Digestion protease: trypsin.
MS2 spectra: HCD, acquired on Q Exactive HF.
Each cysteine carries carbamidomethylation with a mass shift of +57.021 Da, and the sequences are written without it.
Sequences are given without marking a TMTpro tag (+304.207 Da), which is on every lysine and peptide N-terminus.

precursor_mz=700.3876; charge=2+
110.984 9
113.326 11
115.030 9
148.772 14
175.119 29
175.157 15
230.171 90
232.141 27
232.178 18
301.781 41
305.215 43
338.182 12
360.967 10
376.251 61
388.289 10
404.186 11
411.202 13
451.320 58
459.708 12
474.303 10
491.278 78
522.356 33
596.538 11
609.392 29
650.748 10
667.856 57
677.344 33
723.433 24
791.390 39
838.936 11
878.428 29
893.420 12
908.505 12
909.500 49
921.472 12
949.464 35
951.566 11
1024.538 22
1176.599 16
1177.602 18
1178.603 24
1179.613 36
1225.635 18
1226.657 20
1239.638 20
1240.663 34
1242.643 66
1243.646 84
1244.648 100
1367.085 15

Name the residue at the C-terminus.
K (lysine).

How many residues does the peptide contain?
8 amino acid residues.

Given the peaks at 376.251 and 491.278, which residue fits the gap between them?
The two peaks differ by 115.027; this matches asparagine (N) with deamidation, residue mass 115.027.

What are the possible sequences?
AN[Deamidated]GENSAK (0.99)

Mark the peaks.
  451.320 y1
  522.356 y2
  609.392 y3
  723.433 y4
  909.500 y6
  1024.538 y7
  376.251 b1
  491.278 b2
  677.344 b4
  791.390 b5
  878.428 b6
  949.464 b7
  305.215 cleaved tag